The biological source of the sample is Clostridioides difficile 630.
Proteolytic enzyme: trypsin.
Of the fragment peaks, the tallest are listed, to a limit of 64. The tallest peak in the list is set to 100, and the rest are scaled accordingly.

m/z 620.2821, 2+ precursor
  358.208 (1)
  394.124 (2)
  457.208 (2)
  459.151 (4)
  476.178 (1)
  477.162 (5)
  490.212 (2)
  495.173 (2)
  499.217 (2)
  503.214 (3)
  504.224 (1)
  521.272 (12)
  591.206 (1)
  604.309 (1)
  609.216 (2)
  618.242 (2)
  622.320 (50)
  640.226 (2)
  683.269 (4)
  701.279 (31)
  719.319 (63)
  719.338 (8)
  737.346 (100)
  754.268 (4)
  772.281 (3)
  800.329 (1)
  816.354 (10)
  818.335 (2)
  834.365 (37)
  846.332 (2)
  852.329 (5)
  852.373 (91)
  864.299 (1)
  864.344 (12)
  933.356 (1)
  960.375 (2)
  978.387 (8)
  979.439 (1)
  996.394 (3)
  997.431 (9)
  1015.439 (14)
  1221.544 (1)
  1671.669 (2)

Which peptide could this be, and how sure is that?
(-17.03)-QIYDDTYNPK [99%]

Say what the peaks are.
y3 = 358.208, int(YDD) = 394.124, int(YDDT) = 495.173, y8-H2O++ = 499.217, b4 = 503.214, y4 = 521.272, y5-H2O = 604.309, b5 = 618.242, y5 = 622.320, b6-H2O = 701.279, y6-H2O = 719.338, y6 = 737.346, y7-H2O = 834.365, y7 = 852.373, b7-H2O = 864.344, b8-H2O = 978.387, b8 = 996.394, y8-H2O = 997.431, y8 = 1015.439

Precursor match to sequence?
The calculated m/z comes out at 620.2800, for an error of +3.3 ppm.

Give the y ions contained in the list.
y3, y4, y5, y6, y7 and y8.

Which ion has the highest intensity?
The m/z 737.346 peak is y6, meaning the last 6 residues (DTYNPK), charge 1+.